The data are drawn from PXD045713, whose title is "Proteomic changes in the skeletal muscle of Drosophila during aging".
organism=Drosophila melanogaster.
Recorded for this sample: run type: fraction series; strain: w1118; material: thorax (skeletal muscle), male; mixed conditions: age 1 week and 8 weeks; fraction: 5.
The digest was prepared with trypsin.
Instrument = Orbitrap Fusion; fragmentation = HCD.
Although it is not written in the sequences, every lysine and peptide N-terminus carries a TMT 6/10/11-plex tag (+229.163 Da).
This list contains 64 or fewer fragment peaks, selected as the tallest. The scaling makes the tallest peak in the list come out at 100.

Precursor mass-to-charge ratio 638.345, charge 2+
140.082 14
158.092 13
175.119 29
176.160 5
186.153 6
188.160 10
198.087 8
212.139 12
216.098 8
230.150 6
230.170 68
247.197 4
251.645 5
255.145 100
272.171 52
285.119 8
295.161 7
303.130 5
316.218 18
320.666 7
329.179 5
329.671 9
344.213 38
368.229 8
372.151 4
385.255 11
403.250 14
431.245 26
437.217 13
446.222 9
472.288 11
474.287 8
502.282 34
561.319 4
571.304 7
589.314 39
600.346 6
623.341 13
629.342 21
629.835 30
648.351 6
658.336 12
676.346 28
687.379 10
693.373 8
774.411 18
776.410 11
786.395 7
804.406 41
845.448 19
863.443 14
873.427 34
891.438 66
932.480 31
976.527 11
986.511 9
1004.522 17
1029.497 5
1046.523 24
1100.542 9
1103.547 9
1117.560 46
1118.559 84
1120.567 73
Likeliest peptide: NSASSQSLPR (confidence 99%)
Formula: C49[13C]4H91N16[15N]O19
Theoretical neutral mass: 1274.6782 Da
Intensity explained: 70%
Cleavages seen: 9 of 9
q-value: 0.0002
Precursor neutral mass: 1274.675 Da
Order not shown by the fragments: none
Assignments: 175.12: y1; 272.17: y2; 385.26: y3; 472.29: y4; 600.35: y5; 687.38: y6; 774.41: y7; 845.45: y8; 932.48: y9; 344.21: b1; 431.25: b2; 502.28: b3; 589.31: b4; 676.35: b5; 804.41: b6; 891.44: b7; 1004.52: b8; 158.09: y1-NH3; 255.15: y2-NH3; 368.23: y3-NH3; 571.30: b4-H2O; 658.34: b5-H2O; 786.40: b6-H2O; 873.43: b7-H2O; 986.51: b8-H2O; 316.22: a1; 403.25: a2; 474.29: a3; 561.32: a4; 648.35: a5; 776.41: a6; 863.44: a7; 976.53: a8; 629.34: prec-H2O^2; 629.84: prec-NH3^2; 198.09: int. SQ-H2O; 216.10: int. SQ; 285.12: int. SSQ-H2O; 303.13: int. SSQ; 329.18: int. QSL; 230.17: cleaved tag